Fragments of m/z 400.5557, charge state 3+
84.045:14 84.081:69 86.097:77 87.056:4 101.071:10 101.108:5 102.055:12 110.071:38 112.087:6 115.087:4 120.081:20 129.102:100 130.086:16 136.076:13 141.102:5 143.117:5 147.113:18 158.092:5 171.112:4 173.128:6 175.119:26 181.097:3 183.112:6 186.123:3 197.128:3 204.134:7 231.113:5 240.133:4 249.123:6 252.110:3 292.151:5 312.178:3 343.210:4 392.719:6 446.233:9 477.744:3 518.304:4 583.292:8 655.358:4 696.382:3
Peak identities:
m/z 147.113: y_1
m/z 204.134: y_2
m/z 446.233: y_4
m/z 583.292: y_5
m/z 292.151: y_5^2
m/z 696.382: y_6
m/z 129.102: y_1-H2O
m/z 130.086: y_1-NH3
m/z 186.123: y_2-H2O
m/z 477.744: y_8-H2O^2
m/z 84.045: E-H2O immonium
m/z 84.081: K-NH3 immonium
m/z 86.097: L/I immonium
m/z 87.056: N immonium
m/z 101.071: Q immonium
m/z 101.108: K immonium
m/z 102.055: E immonium
m/z 110.071: H immonium
m/z 120.081: F immonium
Sequence: VKEFLHNQGK (prob. 99%)
Bond coverage: 5 of 9
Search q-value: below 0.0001
From protein: Aminopeptidase B (RNPEP, Q9H4A4)
Residues: 591-600
Order not fixed by the main ion series: V1-F4, N7-Q8

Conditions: The biological source of the sample is Homo sapiens. Experimental condition: strain: RT-112; material: cultured cells; genotype: HDAC5 overexpression (lentiviral); health: urothelial carcinoma; medium: DMEM GlutaMAX with 10% fetal calf serum. Digestion enzyme: trypsin. The mass spectrometer used was Q Exactive, with HCD as the fragmentation method.